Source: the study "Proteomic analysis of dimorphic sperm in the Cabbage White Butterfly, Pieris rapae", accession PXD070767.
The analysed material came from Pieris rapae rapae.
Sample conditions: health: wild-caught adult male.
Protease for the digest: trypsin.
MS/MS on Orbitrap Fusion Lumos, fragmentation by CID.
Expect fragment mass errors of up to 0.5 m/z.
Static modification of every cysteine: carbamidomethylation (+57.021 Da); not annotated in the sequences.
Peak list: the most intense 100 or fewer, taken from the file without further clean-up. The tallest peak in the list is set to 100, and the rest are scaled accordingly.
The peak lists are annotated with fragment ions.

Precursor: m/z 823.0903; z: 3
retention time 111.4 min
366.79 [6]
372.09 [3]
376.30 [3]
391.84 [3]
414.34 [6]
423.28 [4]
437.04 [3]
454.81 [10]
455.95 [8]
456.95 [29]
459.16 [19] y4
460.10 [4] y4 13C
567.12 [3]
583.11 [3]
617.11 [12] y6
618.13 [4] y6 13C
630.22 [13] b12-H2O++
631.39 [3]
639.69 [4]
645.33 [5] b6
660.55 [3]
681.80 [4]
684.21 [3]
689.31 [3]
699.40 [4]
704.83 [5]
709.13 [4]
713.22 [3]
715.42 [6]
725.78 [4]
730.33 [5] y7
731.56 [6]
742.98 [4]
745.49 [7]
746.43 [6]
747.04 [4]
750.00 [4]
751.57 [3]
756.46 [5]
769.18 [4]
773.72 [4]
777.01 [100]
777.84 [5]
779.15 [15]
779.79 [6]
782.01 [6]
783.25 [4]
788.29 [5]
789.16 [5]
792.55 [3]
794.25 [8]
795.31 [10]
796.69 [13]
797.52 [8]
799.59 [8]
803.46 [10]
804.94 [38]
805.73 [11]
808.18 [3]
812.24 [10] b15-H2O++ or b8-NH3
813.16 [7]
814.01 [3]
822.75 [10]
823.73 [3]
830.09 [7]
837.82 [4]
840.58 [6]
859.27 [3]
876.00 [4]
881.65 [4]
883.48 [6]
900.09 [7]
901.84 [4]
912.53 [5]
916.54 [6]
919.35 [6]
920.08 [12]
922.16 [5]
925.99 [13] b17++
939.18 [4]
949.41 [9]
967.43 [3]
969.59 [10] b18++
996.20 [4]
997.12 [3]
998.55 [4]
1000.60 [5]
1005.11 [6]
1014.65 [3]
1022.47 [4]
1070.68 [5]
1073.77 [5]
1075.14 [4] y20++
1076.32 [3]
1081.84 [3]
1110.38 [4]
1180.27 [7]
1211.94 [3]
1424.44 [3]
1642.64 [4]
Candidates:
* NGFVNLALPFFGFSEPISAPTNK [0.90]
Modifications: none
Chemical formula: C117H171N27O32
Cleavages seen: 6 of 22
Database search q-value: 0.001
Neutral mass: 2466.249 Da
Order not fixed by the main ion series: N1-F3, V4-L6, A7-P16, P20-K23